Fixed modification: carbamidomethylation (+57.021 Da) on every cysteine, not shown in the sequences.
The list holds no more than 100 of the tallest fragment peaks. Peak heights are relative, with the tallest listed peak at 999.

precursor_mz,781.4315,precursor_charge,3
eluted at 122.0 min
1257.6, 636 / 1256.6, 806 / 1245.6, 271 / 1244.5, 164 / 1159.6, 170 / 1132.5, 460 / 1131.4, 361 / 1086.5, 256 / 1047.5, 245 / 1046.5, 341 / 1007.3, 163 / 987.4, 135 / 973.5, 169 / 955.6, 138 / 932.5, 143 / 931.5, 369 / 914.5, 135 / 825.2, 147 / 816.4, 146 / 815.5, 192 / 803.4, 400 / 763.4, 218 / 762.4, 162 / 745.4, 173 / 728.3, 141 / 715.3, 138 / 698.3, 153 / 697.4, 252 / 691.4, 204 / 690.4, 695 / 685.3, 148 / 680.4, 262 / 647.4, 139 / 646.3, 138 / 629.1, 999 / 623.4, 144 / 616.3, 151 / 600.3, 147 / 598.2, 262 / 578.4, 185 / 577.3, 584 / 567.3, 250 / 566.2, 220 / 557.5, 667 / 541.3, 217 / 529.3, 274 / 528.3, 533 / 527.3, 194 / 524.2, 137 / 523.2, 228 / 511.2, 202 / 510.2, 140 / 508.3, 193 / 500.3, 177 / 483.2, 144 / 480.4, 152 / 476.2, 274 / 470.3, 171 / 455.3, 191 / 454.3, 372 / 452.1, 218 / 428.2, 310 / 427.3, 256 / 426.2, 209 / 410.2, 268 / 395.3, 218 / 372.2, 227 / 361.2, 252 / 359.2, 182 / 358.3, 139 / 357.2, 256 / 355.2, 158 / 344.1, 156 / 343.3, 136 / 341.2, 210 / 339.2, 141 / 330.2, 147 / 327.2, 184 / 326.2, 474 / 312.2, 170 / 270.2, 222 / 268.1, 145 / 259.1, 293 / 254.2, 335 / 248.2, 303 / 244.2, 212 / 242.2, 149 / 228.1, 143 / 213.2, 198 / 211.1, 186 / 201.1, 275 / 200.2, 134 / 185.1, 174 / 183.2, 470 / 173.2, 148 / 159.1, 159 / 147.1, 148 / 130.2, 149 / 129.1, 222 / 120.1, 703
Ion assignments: y1 = 147.1 | y2 = 248.2 | y3 = 361.2 | y4 = 476.2 | y5 = 577.3 | y6 = 690.4 | y7 = 803.4 | y8 = 931.5 | y9 = 1046.5 | y10 = 1159.6 | y11 = 1256.6 | y11++ = 629.1 | y12++ = 685.3 | b2 = 159.1 | b4 = 359.2 | b7 = 616.3 | b11 = 973.5 | b12 = 1086.5 | y1-H2O = 129.1 | y3-NH3 = 344.1 | y8-NH3 = 914.5 | b4-H2O = 341.2 | b6-H2O = 541.3 | a3 = 244.2 | b8-H2O or b15-H2O++ = 697.4 | y5 M+1 = 578.4 | y6 M+1 = 691.4 | y8 M+1 = 932.5 | y9 M+1 = 1047.5 | y11 M+1 = 1257.6
Peptide: ASISSLGVGSNLPLDQLLTDLTK
Assignment confidence: 99%
Calculated monoisotopic mass: 2341.2741 Da
Error: -0.6 ppm
Bond coverage: 15 of 22
Measured neutral mass: 2341.273 Da
Order taken from the database: A1-S2, I3-S4, S5-G7, V8-N11

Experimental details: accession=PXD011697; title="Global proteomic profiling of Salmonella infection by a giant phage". Recorded for this sample: organism: Salmonella enterica serovar Typhimurium; material: cells; medium: M9CA medium with glucose. The sample was digested using trypsin. Acquisition instrument: Orbitrap Fusion Lumos. Low-resolution MS/MS; allow 0.5 m/z on fragment masses.